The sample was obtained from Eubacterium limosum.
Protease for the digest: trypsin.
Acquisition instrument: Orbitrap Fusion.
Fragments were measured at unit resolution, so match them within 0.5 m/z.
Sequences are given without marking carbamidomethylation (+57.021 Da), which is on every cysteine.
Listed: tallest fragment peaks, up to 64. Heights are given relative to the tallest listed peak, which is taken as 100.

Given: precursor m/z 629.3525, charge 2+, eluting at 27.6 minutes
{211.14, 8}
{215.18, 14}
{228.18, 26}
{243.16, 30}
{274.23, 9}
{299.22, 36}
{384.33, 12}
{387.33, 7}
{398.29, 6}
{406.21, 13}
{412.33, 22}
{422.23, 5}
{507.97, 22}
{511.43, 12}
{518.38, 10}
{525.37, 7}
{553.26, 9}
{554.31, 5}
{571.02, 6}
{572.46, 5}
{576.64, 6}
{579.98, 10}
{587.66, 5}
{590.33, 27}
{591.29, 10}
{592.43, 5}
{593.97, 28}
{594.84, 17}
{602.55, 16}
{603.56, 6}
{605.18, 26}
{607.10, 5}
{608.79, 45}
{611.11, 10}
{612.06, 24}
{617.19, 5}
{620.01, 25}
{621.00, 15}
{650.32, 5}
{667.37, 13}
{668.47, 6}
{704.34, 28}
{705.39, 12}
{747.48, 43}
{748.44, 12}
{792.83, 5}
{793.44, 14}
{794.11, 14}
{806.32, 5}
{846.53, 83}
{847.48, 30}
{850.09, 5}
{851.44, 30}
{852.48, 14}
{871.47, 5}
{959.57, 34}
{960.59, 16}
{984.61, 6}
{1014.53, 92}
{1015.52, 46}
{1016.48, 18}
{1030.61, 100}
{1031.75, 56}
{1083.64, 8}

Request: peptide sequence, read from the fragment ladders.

The precursor, m/z 629.3525 with charge state 2+, has neutral mass 1256.690 Da.

y-ion ladder, read starting at the C-terminus, from H2O plus a proton (19.018):
y2 274.23: +255.21 = a mass that would fit R + V
y3 387.33: +113.10 = L/I
y4 518.38: +131.05 = M
y6 747.48: +229.10 = a mass that would fit D + N, or K/Q + T
y7 846.53: +99.05 = V
y8 959.57: +113.04 = L/I
y9 1030.61: +71.04 = A
End of the y ladder to MH+: 227.09 = a mass that would fit A + R, or K/Q + V, or L/I + N

b ions in order from the N-terminus, measured from a proton (1.007):
b2 228.18: +227.17 = a mass that would fit A + R, or K/Q + V, or L/I + N
b3 299.22: +71.04 = A
b4 412.33: +113.11 = L/I
b5 511.43: +99.10 = V
b? 871.47: +360.04 = an unread stretch
b? 984.61: +113.14 = L/I
b? 1083.64: +99.03 = V
What remains between the final b ion and the whole peptide (MH+, less water)? 156.05 = R

These singly charged ions give only part of the sequence: [227.17 Da]ALV[229.10 Da]MLVR. Leu and Ile weigh the same, so both are written L.

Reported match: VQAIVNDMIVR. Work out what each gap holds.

227.17: VQ, 227.127 by calculation
229.10: ND, 229.070 by calculation
The peptide's calculated mass is 1256.691 Da.

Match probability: 99%
Peak assignments:
b2-NH3: 211.14
b2: 228.18
y2: 274.23
b3: 299.22
a4: 384.33
y3: 387.33
b4: 412.33
b5: 511.43
y4: 518.38
y10²⁺: 579.98
y6: 747.48
y6+i: 748.44
y7: 846.53
y7+i: 847.48
b8: 871.47
y8: 959.57
y8+i: 960.59
b9: 984.61
y9: 1030.61
y9+i: 1031.75
b10: 1083.64